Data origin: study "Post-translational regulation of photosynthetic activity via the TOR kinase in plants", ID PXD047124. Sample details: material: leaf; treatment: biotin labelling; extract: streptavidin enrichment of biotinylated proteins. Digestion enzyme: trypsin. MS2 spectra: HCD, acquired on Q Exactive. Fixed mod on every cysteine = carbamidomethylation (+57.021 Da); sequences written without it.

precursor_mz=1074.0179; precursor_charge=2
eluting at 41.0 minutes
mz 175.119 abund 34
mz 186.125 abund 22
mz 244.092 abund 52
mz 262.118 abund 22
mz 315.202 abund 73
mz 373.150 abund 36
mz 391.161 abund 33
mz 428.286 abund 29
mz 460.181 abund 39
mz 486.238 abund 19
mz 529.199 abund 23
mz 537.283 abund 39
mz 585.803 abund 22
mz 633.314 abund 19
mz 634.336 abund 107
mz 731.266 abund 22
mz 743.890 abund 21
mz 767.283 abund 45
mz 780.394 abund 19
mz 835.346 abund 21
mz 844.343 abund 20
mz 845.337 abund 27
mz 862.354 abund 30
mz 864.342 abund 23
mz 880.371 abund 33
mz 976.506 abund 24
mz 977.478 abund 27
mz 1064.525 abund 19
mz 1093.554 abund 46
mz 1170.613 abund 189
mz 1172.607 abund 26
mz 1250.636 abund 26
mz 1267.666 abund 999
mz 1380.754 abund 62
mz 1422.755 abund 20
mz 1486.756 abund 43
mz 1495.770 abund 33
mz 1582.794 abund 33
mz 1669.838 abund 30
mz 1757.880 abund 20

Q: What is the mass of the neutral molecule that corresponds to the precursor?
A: The value is 2146.021 Da, the product of (m/z − 1.00728) and 2.

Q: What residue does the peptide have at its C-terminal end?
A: R, arginine.

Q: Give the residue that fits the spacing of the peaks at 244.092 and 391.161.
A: Measured gap 147.069 versus residue mass 147.068: a match to phenylalanine (F).

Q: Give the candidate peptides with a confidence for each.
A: {"ENFSSSDLPPPPVFTLEDR": "99%"}

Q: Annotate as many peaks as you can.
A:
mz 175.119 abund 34 y1
mz 186.125 abund 22 n/a
mz 244.092 abund 52 b2
mz 262.118 abund 22 NF internal
mz 315.202 abund 73 n/a
mz 373.150 abund 36 b3-H2O
mz 391.161 abund 33 b3
mz 428.286 abund 29 n/a
mz 460.181 abund 39 b4-H2O
mz 486.238 abund 19 n/a
mz 529.199 abund 23 n/a
mz 537.283 abund 39 y9 2+
mz 585.803 abund 22 n/a
mz 633.314 abund 19 y5
mz 634.336 abund 107 y11 2+
mz 731.266 abund 22 n/a
mz 743.890 abund 21 n/a
mz 767.283 abund 45 b7
mz 780.394 abund 19 y6
mz 835.346 abund 21 n/a
mz 844.343 abund 20 n/a
mz 845.337 abund 27 n/a
mz 862.354 abund 30 b8-H2O
mz 864.342 abund 23 n/a
mz 880.371 abund 33 b8
mz 976.506 abund 24 y8
mz 977.478 abund 27 n/a
mz 1064.525 abund 19 n/a
mz 1093.554 abund 46 n/a
mz 1170.613 abund 189 y10
mz 1172.607 abund 26 n/a
mz 1250.636 abund 26 y11-NH3
mz 1267.666 abund 999 y11
mz 1380.754 abund 62 y12
mz 1422.755 abund 20 n/a
mz 1486.756 abund 43 n/a
mz 1495.770 abund 33 y13
mz 1582.794 abund 33 y14
mz 1669.838 abund 30 y15
mz 1757.880 abund 20 n/a

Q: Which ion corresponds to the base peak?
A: Assignment for m/z 1267.666: y11, i.e. the last 11 residues (PPPPVFTLEDR), charge 1+.

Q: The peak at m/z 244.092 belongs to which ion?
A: The signal at m/z 244.092 corresponds to b2, namely the first 2 residues (EN), charge 1+.